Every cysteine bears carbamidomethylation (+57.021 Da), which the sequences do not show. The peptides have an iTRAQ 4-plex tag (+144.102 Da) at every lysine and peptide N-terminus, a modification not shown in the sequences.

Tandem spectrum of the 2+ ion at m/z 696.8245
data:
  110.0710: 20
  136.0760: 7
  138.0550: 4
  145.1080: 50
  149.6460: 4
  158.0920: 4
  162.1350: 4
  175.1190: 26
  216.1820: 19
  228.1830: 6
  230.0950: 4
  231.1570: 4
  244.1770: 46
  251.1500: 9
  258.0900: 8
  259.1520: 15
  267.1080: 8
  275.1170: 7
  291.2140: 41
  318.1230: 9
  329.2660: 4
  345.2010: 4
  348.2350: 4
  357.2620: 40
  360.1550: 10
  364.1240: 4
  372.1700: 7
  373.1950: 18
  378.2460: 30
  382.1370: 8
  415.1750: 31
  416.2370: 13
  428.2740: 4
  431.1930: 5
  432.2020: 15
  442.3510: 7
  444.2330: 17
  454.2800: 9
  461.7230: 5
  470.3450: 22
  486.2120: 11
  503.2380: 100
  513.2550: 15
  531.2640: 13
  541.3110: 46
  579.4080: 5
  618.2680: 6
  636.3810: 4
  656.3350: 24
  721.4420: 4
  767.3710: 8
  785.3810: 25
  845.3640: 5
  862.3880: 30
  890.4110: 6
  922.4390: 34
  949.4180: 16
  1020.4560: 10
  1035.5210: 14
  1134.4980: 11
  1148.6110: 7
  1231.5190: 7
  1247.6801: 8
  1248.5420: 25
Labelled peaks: {"175.12": "y1 +R", "432.20": "y3 +PC", "503.24": "y4 +A", "618.27": "y5 +D", "862.39": "y7 +PF", "949.42": "y8 +S", "1020.46": "y9 +A", "1134.50": "y10 +N", "259.15": "b1 +N", "373.20": "b2 +N", "444.23": "b3 +A", "531.26": "b4 +S", "890.41": "b7 +PFD", "158.09": "y1-17", "318.12": "y2-17", "415.18": "y3-17", "486.21": "y4-17", "845.36": "y7-17", "513.26": "b4-18", "231.16": "a1", "345.20": "a2", "416.24": "a3", "360.16": "internal PFD", "431.19": "internal PFDA", "145.11": "whole tag"}
Rank 1: NNASPFDAPCR
ID confidence: 0.99
PTMs: only the fixed ones
Chemical formula: C55[13C]3H89N18[15N]O19S
Theoretical neutral mass: 1391.6374 Da
Explained intensity: 45%
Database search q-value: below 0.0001
Organism: Mus musculus

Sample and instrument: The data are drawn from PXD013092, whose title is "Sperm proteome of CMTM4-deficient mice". The sample was obtained from Mus musculus. Pooled sperm proteins reduced with DTT, alkylated with iodoacetamide, trypsin digested overnight, iTRAQ labelled; analysed on a Q Exactive. Experimental condition: material: sperm; itraq mix: Cmtm4 knockout and wild type. Proteins were proteolysed with trypsin. Measurements were performed with Q Exactive as the instrument.